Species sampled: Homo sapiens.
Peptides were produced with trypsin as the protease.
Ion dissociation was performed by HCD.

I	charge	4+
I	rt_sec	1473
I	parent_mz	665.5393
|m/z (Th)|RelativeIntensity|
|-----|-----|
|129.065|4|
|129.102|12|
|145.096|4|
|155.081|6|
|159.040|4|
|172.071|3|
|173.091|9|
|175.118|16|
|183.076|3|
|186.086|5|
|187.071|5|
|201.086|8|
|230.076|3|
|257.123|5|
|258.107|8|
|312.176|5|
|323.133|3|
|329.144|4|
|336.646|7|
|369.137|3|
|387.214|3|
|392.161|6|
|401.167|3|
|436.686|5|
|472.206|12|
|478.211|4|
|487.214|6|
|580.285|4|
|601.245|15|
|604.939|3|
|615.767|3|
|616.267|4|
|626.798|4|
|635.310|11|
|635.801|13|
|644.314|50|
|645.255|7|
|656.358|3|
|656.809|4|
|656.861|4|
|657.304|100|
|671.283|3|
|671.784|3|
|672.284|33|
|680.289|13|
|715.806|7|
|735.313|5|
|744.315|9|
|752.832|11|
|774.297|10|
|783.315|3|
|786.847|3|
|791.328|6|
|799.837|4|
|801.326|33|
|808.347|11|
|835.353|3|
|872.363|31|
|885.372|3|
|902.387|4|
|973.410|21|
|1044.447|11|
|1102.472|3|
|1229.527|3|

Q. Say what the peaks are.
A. y1 +R = 175.118; y2 +H = 312.176; y3 +C(cam) = 472.206; y4 +E = 601.245; y4+++ = 201.086; y5 +A = 672.284; y5++ = 336.646; y6 +E = 801.326; y6++ = 401.167; y7 +A = 872.363; y7++ = 436.686; y8 +T = 973.410; y9 +A = 1044.447; y11 +GQ = 1229.527; b1 +(carb)-D = 159.040; b2 +A = 230.076; b6 = 645.255; b6++ = 323.133; b7 +E = 774.297; b8 +K = 902.387; b9++ +A = 487.214; b10 +E = 1102.472; b12++ +AG = 615.767; b13++ +E = 680.289; b14++ +A = 715.806; b15++ +G = 744.315; b16++ +Q = 808.347; y6-H2O++ = 392.161; b8-NH3 = 885.372; b9-H2O++ = 478.211; b13-H2O++ = 671.283; b15-H2O++ = 735.313; b16-NH3++ = 799.837; b17-NH3++ = 835.353; internal AG = 129.065; internal AT-CO = 145.096; internal AT-H2O = 155.081; internal AT = 173.091; internal GQ = 186.086; internal GE = 187.071; internal AGQ = 257.123; internal EAG = 258.107; internal AEAG = 329.144; b12++ M+1 = 616.267; b13-H2O++ M+1 = 671.784

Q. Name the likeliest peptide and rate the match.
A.
- (carb)-DAGSRDEKAEAGEAGQATAEAEC(cam)HR (0.99)